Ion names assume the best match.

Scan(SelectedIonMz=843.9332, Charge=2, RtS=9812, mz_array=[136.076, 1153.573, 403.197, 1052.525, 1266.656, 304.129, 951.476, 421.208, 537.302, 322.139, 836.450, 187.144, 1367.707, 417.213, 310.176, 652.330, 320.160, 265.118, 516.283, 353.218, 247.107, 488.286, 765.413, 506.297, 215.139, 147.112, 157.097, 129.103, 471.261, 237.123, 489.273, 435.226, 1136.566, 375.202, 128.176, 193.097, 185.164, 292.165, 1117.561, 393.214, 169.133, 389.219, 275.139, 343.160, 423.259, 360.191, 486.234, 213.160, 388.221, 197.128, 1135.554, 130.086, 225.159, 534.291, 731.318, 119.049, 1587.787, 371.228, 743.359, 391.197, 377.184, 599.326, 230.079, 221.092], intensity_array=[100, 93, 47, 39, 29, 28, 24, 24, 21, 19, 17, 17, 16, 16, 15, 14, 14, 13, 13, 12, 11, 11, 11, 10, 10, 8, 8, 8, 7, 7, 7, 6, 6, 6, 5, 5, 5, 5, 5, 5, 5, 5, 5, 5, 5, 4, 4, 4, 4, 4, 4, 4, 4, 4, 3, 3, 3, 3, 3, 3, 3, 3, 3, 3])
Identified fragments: 129.103 a2, 130.086 y1-NH3, 136.076 imm. Y, 147.112 y1, 157.097 b2, 187.144 int(TI-CO), 193.097 int(GY-CO), 197.128 int(TI-H2O), 215.139 int(TI), 221.092 int(GY), 230.079 int(DN), 237.123 int(YT-CO), 247.107 int(YT-H2O), 265.118 int(YT), 292.165 a3, 304.129 int(GYT-H2O), 310.176 y2, 320.160 b3, 322.139 int(GYT), 343.160 int(LDN), 391.197 int(NLY), 393.214 a4, 403.197 b4-H2O, 421.208 b4, 423.259 y3, 435.226 int(GYTI), 506.297 a5, 516.283 b5-H2O, 534.291 b5, 537.302 y4, 652.330 y5, 765.413 y6, 836.450 y7, 951.476 y8, 1052.525 y9, 1135.554 y10-H2O, 1153.573 y10, 1266.656 y11, 1367.707 y12, 1587.787 y14
Rank 1: VGYTITTDALDNLYK
Probability: 0.99
Modifications: none; Elemental formula: C76H119N17O26; Monoisotopic mass: 1685.8512 Da; Matched intensity: 83%; Order taken from the database: none

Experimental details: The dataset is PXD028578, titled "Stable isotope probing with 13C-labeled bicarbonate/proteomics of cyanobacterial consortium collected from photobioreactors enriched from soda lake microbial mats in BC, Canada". The sample originates from Phormidium sp. OSCR. The sample: material: cell pellet; treatment: 13C-bicarbonate (2% 13C); setting: stirred photobioreactor, 16:8 h light:dark. Proteins were digested with trypsin. Which instrument and fragmentation? Q Exactive and HCD.